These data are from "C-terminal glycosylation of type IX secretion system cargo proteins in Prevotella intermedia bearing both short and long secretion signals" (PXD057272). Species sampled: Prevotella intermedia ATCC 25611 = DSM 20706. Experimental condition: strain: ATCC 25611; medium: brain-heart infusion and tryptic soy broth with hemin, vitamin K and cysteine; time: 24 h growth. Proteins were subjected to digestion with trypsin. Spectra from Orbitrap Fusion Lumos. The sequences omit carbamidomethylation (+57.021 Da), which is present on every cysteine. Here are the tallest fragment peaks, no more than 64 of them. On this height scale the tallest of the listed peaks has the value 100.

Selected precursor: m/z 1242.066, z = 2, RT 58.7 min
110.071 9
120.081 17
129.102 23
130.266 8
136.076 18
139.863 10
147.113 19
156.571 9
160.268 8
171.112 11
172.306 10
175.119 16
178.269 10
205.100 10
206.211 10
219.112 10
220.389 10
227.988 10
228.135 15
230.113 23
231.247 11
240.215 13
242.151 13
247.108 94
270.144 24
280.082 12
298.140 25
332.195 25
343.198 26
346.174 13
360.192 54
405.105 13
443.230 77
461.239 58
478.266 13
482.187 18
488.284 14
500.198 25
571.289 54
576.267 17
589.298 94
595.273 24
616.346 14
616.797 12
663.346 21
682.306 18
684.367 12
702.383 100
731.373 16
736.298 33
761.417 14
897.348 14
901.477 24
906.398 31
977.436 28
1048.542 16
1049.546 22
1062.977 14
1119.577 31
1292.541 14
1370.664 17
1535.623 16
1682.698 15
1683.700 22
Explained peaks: 120.081 = Imm-F | 129.102 = y(1)-18 | 136.076 = Imm-Y | 147.113 = y(1) | 171.112 = internal-GI | 219.112 = a(2) | 230.113 = internal-TQ | 242.151 = internal-QL | 247.108 = b(2) | 332.195 = y(3) | 343.198 = internal-ITQ | 360.192 = b(3) | 405.105 = internal-CDE | 443.230 = b(4)-18 | 461.239 = b(4) | 488.284 = internal-QLVF | 571.289 = b(5)-18 | 576.267 = y(5) | 589.298 = b(5) | 684.367 = b(6)-18 | 702.383 = b(6) | 736.298 = y(6) | 906.398 = y(8) | 977.436 = y(9) | 1292.541 = y(12) | 1535.623 = y(14) | 1682.698 = y(15) | 1683.700 = y(15) M+1
Proposed peptides:
1. (+26.02)-YGITQLVFNEAEDAGLCDEANK [highly likely, 90%]
Mods: an acetaldehyde adduct on the N-terminus; Theoretical neutral mass: 2482.1322 Da; Share of listed intensity explained: 63%; Species: Prevotella intermedia